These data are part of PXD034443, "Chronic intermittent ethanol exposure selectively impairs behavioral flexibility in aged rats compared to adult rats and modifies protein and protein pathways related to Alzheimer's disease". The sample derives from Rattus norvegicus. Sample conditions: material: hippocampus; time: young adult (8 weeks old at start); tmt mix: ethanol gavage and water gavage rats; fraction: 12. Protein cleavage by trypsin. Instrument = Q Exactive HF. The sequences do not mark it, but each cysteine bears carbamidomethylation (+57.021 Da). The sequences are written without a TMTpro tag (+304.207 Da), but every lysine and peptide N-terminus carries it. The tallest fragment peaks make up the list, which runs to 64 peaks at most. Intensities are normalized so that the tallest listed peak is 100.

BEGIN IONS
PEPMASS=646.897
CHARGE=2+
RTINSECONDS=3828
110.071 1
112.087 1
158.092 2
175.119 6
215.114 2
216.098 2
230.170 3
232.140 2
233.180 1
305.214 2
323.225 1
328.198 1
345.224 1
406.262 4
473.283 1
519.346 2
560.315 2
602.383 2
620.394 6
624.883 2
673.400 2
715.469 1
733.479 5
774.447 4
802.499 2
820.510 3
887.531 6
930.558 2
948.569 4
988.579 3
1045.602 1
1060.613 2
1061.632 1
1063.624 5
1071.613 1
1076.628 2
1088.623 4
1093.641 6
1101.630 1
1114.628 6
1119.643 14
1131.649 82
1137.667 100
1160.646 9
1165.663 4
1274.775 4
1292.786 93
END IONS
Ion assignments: 175.119 is y1 +R | 232.140 is y2 +G | 345.224 is y3 +I | 473.283 is y4 +Q | 560.315 is y5 +S | 673.400 is y6 +L | 774.447 is y7 +T | 887.531 is y8 +L | 406.262 is b1 +T | 519.346 is b2 +L | 620.394 is b3 +T | 733.479 is b4 +L | 820.510 is b5 +S | 948.569 is b6 +Q | 158.092 is y1-17 | 215.114 is y2-17 | 328.198 is y3-17 | 602.383 is b3-18 | 715.469 is b4-18 | 802.499 is b5-18 | 930.558 is b6-18 | 1292.786 is precursor | 112.087 is imm R-17 | 305.214 is cleaved tag
ID: TLTLSQIGR, almost certain, 99%
Calculated mass: 1291.7784 Da
Share of listed intensity explained: 38%
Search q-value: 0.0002
Source protein: 26S proteasome non-ATPase regulatory subunit 5 (Psmd5, G3V8G2)
Measured neutral mass: 1291.779 Da
Residues whose order the peaks leave open: none